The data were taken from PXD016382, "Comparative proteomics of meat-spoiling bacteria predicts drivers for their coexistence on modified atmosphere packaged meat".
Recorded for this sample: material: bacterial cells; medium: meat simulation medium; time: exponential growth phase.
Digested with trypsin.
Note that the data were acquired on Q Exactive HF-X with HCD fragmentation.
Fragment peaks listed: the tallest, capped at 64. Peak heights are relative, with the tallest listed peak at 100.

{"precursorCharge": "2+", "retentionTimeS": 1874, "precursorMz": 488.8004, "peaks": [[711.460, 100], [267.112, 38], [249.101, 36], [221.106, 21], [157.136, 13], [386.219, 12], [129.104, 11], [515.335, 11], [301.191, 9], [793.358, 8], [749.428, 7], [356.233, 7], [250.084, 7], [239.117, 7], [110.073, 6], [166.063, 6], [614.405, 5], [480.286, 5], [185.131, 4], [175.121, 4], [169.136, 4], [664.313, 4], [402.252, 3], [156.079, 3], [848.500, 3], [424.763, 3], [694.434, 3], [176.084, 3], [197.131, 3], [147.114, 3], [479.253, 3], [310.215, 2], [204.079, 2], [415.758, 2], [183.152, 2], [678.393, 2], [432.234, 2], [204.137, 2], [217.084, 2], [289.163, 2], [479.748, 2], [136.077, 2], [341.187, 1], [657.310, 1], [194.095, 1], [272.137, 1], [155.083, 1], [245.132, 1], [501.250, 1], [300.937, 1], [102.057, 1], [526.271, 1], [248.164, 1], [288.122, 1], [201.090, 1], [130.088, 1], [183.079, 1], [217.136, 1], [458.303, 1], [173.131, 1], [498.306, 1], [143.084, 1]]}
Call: KVAYGPLTK (prob. 0.90)
PTMs: none
Monoisotopic mass: 975.5753 Da
Precursor error: +11.2 ppm
Backbone bonds with an ion: 6 of 8
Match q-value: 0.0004
Assigned peaks:
147.114  y1
248.164  y2
458.303  y4
678.393  y6
749.428  y7
848.500  y8
129.104  y1-H2O
130.088  y1-NH3
480.286  prec-NH3 2+
136.077  Y immonium
Probable second peptide in the scan: AIEYDPNR (2+), giving y1 175.121, b2 185.131, y3 386.219, y4 501.250, y5 664.313, y6 793.358